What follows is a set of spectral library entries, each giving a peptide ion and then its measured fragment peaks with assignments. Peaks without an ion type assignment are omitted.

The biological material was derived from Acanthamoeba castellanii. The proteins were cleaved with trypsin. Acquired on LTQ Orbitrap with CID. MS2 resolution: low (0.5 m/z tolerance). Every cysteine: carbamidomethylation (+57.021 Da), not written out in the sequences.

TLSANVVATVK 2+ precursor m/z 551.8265
187.12 (20.1) "a2"
215.06 (10.8) "b2"
284.23 (2.3) "b3-H2O"
347.27 (8.3) "y3"
355.22 (2.5) "b4-H2O"
373.22 (3.2) "b4"
418.35 (5.0) "y4"
419.29 (1.8) "y4 13C"
517.29 (7.3) "y5"
543.05 (100.0) "prec-H2O²⁺"
568.39 (2.7) "b6-H2O"
586.41 (5.0) "b6"
616.34 (4.1) "y6"
617.38 (2.2) "y6 13C"
668.34 (2.2) "b7-NH3"
730.56 (3.8) "y7"
731.57 (2.3) "y7 13C"
738.47 (2.9) "b8-H2O"
801.59 (7.2) "y8"
802.58 (1.8) "y8 13C"
870.51 (3.1) "y9-H2O"
871.58 (3.3) "y9-NH3"
888.61 (82.1) "y9"
889.58 (27.6) "y9 13C"
Est. probability: 99%

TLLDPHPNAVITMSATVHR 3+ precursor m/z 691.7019
215.26 (2.8) "b2"
411.29 (5.4) "y3"
443.35 (7.7) "b4"
512.35 (10.0) "y4"
544.45 (14.5) "y15³⁺"
620.42 (20.4) "y17³⁺"
653.36 (4.5) "y6-NH3"
670.49 (35.9) "y6"
671.52 (14.4) "y6 13C"
677.34 (8.7) "b6"
699.25 (11.9) "y13²⁺"
801.49 (12.1) "y7"
802.59 (2.9) "y7 13C"
816.25 (100.0) "y15²⁺"
873.87 (18.9) "y16²⁺"
902.51 (11.5) "y8"
903.64 (2.7) "y8 13C"
930.26 (44.6) "y17²⁺"
959.64 (3.1) "b9"
1015.66 (5.6) "y9"
1016.82 (2.7) "y9 13C"
1272.78 (4.7) "b12"
Est. probability: 99%

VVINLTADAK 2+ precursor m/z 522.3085
171.05 (25.2) "a2"
199.08 (19.7) "b2"
218.14 (5.5) "y2"
312.24 (12.0) "b3"
404.33 (11.2) "y4"
409.39 (3.2) "b4-NH3"
423.21 (26.2) "y8²⁺"
426.45 (8.4) "b4"
505.27 (37.0) "y5"
506.24 (10.6) "y5 13C"
513.12 (10.8) "prec-H2O²⁺"
539.34 (6.4) "b5"
618.28 (9.1) "y6"
619.31 (3.8) "y6 13C"
640.48 (4.2) "b6"
732.46 (35.6) "y7"
733.45 (7.3) "y7 13C"
826.58 (14.1) "b8"
845.46 (100.0) "y8"
846.58 (37.9) "y8 13C"
944.69 (6.6) "y9"
Est. probability: 99%

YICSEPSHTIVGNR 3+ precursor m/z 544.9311
249.18 (8.4) "a2"
277.16 (5.7) "b2"
437.19 (5.1) "b3"
438.00 (1.2) "b3 13C"
445.20 (4.6) "y4"
538.32 (3.5) "b9²⁺"
598.97 (26.0) "y11²⁺"
670.16 (11.3) "y12-H2O²⁺ or y12-NH3²⁺"
679.04 (100.0) "y12²⁺"
735.59 (5.7) "y13²⁺"
Est. probability: 99%